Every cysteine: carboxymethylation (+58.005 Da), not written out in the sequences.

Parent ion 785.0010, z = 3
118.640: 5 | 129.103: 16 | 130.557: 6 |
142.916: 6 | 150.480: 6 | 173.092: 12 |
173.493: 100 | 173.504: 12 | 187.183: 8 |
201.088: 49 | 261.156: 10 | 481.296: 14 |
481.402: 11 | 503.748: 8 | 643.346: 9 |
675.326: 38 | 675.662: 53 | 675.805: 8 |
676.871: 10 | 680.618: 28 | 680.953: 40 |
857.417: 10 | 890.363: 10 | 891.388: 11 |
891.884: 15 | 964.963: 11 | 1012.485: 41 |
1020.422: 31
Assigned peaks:
| m/z | ion |
|---|---|
| 261.16 | y2 +NK |
| 643.35 | y6 |
| 891.39 | y15²⁺ |
| 1020.42 | y17²⁺ +PC |
| 680.62 | y17³⁺ |
| 201.09 | b2 +AE |
| 129.10 | y1-H2O |
| 173.09 | a2 |
| 680.95 | y17³⁺ isotope |
| 891.88 | y15²⁺ isotope |
Candidate peptides: {"AEIPCEDEQEQEHNGPLDNK": 0.90}
PTMs: only the fixed ones; Elemental formula: C95H145N27O41S; Monoisotopic mass: 2351.9812 Da; Explained intensity: 38%; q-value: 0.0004; Taxon: Homo sapiens; Observed mass: 2351.981 Da

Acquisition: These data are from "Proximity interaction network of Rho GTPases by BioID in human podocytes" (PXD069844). The sample material stems from Homo sapiens. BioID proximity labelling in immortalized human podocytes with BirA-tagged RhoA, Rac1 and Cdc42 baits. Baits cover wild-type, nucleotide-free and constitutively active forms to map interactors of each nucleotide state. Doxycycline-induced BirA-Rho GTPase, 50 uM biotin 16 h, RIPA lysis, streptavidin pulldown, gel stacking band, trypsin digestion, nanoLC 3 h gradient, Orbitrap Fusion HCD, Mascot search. The sample: material: immortalized podocytes, streptavidin pulldown; treatment: BioID bait Cdc42; genotype: wild type. Digest: trypsin. For these measurements the instrument was Orbitrap Fusion.